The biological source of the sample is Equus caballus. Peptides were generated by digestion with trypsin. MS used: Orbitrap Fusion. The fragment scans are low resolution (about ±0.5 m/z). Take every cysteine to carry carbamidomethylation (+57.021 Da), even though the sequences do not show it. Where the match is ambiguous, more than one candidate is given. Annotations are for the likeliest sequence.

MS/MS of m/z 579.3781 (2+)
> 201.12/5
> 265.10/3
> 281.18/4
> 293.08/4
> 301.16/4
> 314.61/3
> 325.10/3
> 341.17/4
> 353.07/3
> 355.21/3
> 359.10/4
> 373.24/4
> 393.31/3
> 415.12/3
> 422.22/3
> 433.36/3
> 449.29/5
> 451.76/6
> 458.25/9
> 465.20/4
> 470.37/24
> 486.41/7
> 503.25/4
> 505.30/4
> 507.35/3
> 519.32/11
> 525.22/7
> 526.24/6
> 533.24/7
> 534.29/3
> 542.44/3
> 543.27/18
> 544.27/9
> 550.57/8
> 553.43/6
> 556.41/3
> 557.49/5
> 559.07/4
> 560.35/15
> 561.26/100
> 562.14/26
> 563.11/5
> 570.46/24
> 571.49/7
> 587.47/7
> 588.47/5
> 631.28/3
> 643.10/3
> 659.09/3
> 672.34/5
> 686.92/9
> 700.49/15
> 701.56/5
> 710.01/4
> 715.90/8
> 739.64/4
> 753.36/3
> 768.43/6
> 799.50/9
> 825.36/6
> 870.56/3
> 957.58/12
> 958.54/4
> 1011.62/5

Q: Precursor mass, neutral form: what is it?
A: 1156.742 Da, where the mass equals 2 times (m/z − 1.00728).

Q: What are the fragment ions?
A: b2 201.12 | b4-H2O 341.17 | b4 359.10 | y3 373.24 | b5 458.25 | y9-H2O++ 470.37 | y4 486.41 | a6 543.27 | parent-H2O++ 570.46 | y5 587.47 | b7 672.34 | y6 700.49 | y6 13C 701.56 | y7 799.50 | y9 957.58 | y9 13C 958.54 | b10 1011.62

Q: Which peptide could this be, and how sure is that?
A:
1. LSSAVLTLLIK (0.99)

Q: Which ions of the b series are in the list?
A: b2, b4, b5, b7 and b10.

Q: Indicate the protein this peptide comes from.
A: Lon protease homolog, mitochondrial (LONP1, F7CA98), residues 691 to 701.